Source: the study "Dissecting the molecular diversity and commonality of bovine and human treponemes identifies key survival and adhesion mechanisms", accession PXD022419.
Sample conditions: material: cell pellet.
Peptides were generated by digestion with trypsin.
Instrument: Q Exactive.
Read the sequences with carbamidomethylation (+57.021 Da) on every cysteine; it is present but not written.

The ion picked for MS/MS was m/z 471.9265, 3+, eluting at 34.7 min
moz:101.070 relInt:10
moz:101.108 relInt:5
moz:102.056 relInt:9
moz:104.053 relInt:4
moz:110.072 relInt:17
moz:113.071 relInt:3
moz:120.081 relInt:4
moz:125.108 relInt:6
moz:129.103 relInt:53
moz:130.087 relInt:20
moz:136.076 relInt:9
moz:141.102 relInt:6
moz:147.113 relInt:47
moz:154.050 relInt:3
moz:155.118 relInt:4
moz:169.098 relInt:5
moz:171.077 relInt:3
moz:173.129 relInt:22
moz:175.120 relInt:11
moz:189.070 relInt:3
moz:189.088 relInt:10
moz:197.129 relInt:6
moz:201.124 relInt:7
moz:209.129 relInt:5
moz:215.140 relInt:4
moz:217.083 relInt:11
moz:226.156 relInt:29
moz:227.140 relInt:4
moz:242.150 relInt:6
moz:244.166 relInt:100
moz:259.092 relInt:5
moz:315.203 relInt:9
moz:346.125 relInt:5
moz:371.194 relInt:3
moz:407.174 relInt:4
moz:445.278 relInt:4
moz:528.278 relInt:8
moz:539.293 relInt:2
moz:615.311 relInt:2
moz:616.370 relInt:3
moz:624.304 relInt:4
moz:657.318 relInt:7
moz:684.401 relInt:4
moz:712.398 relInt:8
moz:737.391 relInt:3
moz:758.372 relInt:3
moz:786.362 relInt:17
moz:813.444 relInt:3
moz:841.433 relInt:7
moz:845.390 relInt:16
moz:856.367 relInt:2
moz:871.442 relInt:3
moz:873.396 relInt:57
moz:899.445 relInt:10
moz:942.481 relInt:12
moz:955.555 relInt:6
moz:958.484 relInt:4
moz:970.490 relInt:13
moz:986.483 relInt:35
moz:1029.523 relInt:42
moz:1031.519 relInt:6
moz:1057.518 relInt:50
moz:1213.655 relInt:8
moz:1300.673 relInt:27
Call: LSEEIREEIAPK
Reliability: 99%
PTMs: none | Share of listed intensity explained: 48% | Cleavages seen: 7 of 11 | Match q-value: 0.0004 | Protein match: ATP-dependent protease ATPase subunit HslU (hslU, A0AA87NNZ1) | Neutral mass: 1412.758 Da
Peak labels:
- 101.108: imm K
- 102.056: imm E
- 129.103: y1-H2O
- 130.087: y1-NH3
- 147.113: y1
- 173.129: a2
- 201.124: b2
- 226.156: y2-H2O
- 227.140: y2-NH3
- 244.166: y2
- 315.203: y3
- 346.125: SEE internal
- 528.278: EEIR internal
- 955.555: y8
- 958.484: a8
- 986.483: b8
- 1213.655: y10
- 1300.673: y11